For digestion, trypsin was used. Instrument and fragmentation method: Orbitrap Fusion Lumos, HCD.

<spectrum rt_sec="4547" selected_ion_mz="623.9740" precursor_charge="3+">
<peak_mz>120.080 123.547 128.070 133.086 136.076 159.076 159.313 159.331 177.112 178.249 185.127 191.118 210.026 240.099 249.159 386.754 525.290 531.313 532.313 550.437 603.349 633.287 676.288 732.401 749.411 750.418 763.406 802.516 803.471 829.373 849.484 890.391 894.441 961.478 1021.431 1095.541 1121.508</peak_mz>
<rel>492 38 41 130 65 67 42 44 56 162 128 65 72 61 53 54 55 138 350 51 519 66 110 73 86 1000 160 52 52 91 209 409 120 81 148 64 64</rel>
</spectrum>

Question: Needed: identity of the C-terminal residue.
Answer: Arginine, written R.

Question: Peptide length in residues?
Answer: Residue count: 16.

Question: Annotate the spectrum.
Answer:
185.127: y1+
532.313: y4+
603.349: y5+
750.418: y6+
849.484: y7+
676.288: b6+
890.391: b8+
1021.431: b9+
732.401: y6-H2O+
159.076: int(AS)
120.080: immonium F

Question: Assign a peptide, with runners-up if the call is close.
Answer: FGVEQDVDMVFASFIR[Label:13C(6)15N(4)] (confidence 99%)

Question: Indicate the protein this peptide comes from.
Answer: Pyruvate kinase PKM (PKM, P14618), residues 231 to 246.

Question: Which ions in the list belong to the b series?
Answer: b6, b8 and b9.